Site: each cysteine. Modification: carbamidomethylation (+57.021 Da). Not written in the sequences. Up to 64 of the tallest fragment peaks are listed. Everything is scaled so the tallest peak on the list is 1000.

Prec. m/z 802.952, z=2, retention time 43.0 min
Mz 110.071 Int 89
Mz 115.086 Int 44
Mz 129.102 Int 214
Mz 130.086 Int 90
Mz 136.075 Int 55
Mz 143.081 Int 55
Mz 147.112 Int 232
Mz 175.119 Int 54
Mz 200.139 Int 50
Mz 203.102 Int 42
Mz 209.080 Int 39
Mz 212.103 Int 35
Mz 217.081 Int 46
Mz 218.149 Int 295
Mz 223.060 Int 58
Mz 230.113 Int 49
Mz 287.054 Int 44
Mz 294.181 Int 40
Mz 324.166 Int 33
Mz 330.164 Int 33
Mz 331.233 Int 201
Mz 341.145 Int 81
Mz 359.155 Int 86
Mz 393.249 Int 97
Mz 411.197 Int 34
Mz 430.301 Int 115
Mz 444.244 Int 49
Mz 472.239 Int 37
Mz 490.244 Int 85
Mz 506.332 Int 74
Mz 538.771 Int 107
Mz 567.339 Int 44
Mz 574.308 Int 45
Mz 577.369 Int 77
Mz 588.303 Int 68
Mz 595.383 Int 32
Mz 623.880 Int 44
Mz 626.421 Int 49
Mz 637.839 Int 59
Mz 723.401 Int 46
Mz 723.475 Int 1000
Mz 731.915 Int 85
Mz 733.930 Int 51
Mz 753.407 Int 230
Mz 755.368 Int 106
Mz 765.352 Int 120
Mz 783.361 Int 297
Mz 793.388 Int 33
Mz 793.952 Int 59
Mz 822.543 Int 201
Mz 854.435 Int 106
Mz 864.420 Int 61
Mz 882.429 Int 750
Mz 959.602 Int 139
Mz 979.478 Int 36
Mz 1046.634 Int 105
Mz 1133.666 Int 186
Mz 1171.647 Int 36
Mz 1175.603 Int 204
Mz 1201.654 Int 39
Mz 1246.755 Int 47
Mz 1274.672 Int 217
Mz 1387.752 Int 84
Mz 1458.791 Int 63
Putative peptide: AASELSSHVPPVVLAK, 99%
Molecular formula: C72H121N19O22
Bond coverage: 14 of 15
Observed mass: 1603.889 Da
Stretches of unproven order: none
Annotation: 110.071 (immonium H) | 115.086 (a2+) | 129.102 (y1-H2O+) | 130.086 (y1-NH3+) | 143.081 (b2+) | 147.112 (y1+) | 200.139 (y2-H2O+) | 212.103 (b3-H2O+) | 217.081 (internal-SE) | 218.149 (y2+) | 230.113 (b3+) | 294.181 (internal-VPP) | 324.166 (internal-SHV) | 330.164 (internal-SEL) | 331.233 (y3+) | 341.145 (b4-H2O+) | 359.155 (b4+) | 393.249 (internal-VPPV) | 411.197 (internal-SSHV) | 430.301 (y4+) | 444.244 (a5+) | 472.239 (b5+) | 490.244 (b10++) | 506.332 (internal-PPVVL) | 538.771 (b11++) | 567.339 (y11++) | 577.369 (internal-PPVVLA) | 588.303 (b12++) | 623.880 (y12++) | 626.421 (y6+) | 637.839 (b13++) | 723.401 (y14-NH3++) | 723.475 (y7+) | 731.915 (y14++) | 755.368 (a8+) | 765.352 (b8-H2O+) | 783.361 (b8+) | 793.952 (prec-H2O++) | 822.543 (y8+) | 854.435 (a9+) | 864.420 (b9-H2O+) | 882.429 (b9+) | 959.602 (y9+) | 979.478 (b10+) | 1046.634 (y10+) | 1133.666 (y11+) | 1175.603 (b12+) | 1246.755 (y12+) | 1274.672 (b13+) | 1387.752 (b14+) | 1458.791 (b15+)

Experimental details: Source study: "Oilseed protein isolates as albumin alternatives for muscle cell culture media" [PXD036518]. Protein cleavage by trypsin. Spectra were acquired by HCD fragmentation; the instrument was Orbitrap Exploris 480.